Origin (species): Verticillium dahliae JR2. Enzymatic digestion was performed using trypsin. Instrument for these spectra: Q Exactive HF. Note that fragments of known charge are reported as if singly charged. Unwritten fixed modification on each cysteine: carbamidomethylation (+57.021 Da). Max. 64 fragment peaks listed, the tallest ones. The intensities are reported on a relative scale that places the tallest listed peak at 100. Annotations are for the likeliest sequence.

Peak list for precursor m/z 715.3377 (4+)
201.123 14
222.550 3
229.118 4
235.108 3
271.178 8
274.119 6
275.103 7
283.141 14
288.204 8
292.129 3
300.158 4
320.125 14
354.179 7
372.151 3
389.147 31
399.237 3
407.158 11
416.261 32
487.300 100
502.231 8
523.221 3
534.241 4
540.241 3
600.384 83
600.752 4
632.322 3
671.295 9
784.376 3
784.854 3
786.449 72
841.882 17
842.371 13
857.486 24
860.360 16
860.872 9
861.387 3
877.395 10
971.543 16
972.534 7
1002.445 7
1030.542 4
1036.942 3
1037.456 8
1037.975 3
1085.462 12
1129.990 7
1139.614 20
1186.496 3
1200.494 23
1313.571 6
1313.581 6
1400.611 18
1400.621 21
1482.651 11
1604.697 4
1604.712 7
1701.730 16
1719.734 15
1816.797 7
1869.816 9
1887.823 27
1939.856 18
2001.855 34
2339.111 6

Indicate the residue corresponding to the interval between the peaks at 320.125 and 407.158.
gap=87.033; residue=serine (S); residue mass=87.032

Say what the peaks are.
[(288.204, "y2"), (416.261, "y3"), (487.300, "y4"), (600.384, "y5"), (786.449, "y7"), (857.486, "y8"), (971.543, "y9"), (1139.614, "y11"), (2339.111, "y21"), (320.125, "b3"), (407.158, "b4"), (1186.496, "b11"), (1604.697, "b14"), (1719.734, "b15"), (860.360, "b15^2"), (1816.797, "b16"), (1887.823, "b17"), (2001.855, "b18"), (1036.942, "b19^2"), (1129.990, "b21^2"), (271.178, "y2-NH3"), (399.237, "y3-NH3"), (389.147, "b4-H2O"), (502.231, "b5-H2O"), (1701.730, "b15-H2O"), (1869.816, "b17-H2O"), (292.129, "a3"), (201.123, "internal SI"), (229.118, "internal ID"), (235.108, "internal FS"), (283.141, "internal PAN"), (300.158, "internal GEL"), (354.179, "internal PANA"), (372.151, "internal NAAD"), (540.241, "internal PANAAD")]

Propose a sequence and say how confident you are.
DGFSIDDGELHRFDDPANAADLAQIR, probability 0.99

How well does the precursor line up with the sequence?
The deviation from the calculated m/z of 715.3390 is -1.8 ppm.